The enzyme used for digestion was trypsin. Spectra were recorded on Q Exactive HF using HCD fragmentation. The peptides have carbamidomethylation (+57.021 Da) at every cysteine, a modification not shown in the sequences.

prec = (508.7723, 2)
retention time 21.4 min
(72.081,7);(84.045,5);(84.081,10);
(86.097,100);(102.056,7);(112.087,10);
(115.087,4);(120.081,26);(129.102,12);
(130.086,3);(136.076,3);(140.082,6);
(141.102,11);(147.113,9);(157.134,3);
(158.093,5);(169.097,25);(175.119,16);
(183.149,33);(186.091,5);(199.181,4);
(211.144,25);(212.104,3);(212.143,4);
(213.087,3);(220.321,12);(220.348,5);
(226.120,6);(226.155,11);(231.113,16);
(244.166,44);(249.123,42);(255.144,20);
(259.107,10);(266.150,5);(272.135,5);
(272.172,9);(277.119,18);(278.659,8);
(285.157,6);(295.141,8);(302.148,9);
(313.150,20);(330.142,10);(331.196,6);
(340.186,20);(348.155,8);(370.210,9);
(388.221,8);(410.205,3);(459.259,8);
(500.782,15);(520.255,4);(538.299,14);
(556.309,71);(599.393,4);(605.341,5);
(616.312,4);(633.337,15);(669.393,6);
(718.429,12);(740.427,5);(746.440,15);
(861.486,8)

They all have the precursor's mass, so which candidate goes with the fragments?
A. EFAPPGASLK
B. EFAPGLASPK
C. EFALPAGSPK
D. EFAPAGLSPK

It's C: EFALPAGSPK.

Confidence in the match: 99%
Fragment ions: 84.045 (E-H2O immonium); 84.081 (K-NH3 immonium); 86.097 (L/I immonium); 102.056 (a1); 120.081 (F immonium); 129.102 (y1-H2O); 130.086 (y1-NH3); 141.102 (internal-PA-CO); 147.113 (y1); 169.097 (internal-PA); 183.149 (internal-LP-CO); 211.144 (internal-LP); 226.120 (internal-PAG); 226.155 (y2-H2O); 244.166 (y2); 249.123 (a2); 259.107 (b2-H2O); 277.119 (b2); 278.659 (y6++); 313.150 (internal-PAGS); 330.142 (b3-H2O); 331.196 (y3); 348.155 (b3); 370.210 (y4-H2O); 388.221 (y4); 410.205 (internal-PAGSP); 459.259 (y5); 538.299 (y6-H2O); 556.309 (y6); 669.393 (y7); 740.427 (y8)